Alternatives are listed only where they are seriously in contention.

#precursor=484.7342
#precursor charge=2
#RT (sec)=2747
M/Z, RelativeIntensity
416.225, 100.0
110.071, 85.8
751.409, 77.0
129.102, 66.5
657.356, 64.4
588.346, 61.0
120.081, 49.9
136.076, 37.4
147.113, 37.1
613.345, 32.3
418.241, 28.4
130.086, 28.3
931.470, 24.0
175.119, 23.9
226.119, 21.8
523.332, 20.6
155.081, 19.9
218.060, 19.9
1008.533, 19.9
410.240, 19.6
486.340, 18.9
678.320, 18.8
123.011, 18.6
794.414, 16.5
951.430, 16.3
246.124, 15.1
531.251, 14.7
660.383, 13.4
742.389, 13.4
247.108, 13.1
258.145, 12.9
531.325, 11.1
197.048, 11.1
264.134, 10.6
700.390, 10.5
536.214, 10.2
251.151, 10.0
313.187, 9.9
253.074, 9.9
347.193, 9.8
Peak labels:
y1 +R: 175.12
y4 +GVS: 418.24
y5 +I: 531.33
y6 +G: 588.35
y7 +Y: 751.41
b2 +GC[+57.0215]: 218.06
immonium Y: 136.08
Shortlist:
- GC[+57.0215]YGIGVSR - 99%
Theoretical neutral mass: 967.4546 Da
Error: -0.7 ppm
Share of listed intensity explained: 23%
Bonds covered: 5 of 8
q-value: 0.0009
Measured neutral mass: 967.454 Da
Cleavage: one end was not made by the enzyme
Order not shown by the fragments: G1-C2, G6-S8

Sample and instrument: Enzyme: trypsin. MS/MS acquired on Orbitrap Exploris 480.